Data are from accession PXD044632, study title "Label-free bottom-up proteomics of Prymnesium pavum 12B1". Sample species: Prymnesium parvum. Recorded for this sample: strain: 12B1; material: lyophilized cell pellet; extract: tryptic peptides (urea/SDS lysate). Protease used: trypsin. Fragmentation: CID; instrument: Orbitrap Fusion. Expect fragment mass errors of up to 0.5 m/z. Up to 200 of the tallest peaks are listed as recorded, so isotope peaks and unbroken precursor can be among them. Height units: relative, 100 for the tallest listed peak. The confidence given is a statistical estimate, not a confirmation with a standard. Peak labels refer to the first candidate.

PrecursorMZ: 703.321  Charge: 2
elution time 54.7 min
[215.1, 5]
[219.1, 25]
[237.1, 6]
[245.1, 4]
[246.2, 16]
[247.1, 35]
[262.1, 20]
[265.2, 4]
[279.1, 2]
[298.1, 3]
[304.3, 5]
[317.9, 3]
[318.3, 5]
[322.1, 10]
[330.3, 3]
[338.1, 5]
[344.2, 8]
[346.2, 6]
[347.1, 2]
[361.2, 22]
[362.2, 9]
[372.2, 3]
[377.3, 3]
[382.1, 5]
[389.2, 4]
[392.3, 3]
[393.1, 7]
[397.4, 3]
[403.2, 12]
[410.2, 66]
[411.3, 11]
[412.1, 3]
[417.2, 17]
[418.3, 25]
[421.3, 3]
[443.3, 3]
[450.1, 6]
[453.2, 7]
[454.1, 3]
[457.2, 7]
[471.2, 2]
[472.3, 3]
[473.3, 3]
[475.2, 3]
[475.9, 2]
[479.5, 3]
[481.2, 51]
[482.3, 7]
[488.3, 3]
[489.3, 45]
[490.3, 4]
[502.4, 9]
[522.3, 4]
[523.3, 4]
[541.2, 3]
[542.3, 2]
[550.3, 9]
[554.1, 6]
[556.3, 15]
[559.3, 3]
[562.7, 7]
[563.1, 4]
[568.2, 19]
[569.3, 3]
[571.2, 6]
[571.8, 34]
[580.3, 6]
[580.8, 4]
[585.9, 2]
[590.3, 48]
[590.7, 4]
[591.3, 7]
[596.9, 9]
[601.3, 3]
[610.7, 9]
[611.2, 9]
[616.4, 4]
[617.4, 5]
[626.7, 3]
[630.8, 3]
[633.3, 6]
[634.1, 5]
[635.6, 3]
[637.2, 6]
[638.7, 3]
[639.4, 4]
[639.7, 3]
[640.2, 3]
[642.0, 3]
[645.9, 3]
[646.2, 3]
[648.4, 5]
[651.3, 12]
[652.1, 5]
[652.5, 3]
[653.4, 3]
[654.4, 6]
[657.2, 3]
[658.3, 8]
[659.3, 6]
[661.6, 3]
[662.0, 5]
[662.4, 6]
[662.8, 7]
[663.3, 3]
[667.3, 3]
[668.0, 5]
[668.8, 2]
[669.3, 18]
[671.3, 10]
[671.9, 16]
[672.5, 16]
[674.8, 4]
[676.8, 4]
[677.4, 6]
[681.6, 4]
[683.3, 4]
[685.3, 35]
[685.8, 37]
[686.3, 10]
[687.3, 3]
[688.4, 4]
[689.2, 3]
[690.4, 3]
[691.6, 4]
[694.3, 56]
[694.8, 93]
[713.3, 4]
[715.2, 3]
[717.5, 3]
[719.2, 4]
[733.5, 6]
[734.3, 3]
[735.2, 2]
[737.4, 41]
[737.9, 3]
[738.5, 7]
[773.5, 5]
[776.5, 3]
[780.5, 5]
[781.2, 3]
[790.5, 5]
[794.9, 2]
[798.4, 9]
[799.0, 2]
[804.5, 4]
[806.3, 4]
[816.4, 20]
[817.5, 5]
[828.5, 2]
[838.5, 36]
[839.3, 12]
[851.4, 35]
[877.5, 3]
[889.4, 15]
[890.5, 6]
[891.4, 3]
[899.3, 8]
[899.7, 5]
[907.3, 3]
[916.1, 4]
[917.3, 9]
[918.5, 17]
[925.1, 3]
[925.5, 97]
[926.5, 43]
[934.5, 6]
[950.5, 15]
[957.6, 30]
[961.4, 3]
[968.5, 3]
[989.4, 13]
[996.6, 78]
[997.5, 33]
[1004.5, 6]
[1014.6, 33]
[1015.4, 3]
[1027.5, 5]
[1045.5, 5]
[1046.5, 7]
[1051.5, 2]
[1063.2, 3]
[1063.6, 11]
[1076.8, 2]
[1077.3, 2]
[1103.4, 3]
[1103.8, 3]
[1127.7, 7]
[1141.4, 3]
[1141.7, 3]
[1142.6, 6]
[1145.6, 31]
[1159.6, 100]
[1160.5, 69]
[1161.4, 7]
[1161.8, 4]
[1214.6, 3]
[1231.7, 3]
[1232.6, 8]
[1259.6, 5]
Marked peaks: 246.2 y2; 361.2 y3; 489.3 y4; 590.3 y5; 737.4 y6; 838.5 y7; 925.5 y8; 996.6 y9; 1159.6 y10; 247.1 b2; 410.2 b3; 481.2 b4; 568.2 b5; 669.3 b6; 816.4 b7; 1045.5 b9; 550.3 b5-H2O; 651.3 b6-H2O; 798.4 b7-H2O; 1027.5 b9-H2O; 219.1 a2; 453.2 a4; 889.4 a8; 694.3 parent-H2O²⁺; 411.3 b3 13C; 482.3 b4 13C; 490.3 y4 13C; 569.3 b5 13C; 652.1 b6-H2O 13C; 817.5 b7 13C; 839.3 y7 13C; 926.5 y8 13C; 997.5 y9 13C
Peptide: M(ox)VYASTFTQDAR
Estimated probability: 0.99
PTMs: oxidation on M1
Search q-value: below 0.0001
Species: Prymnesium parvum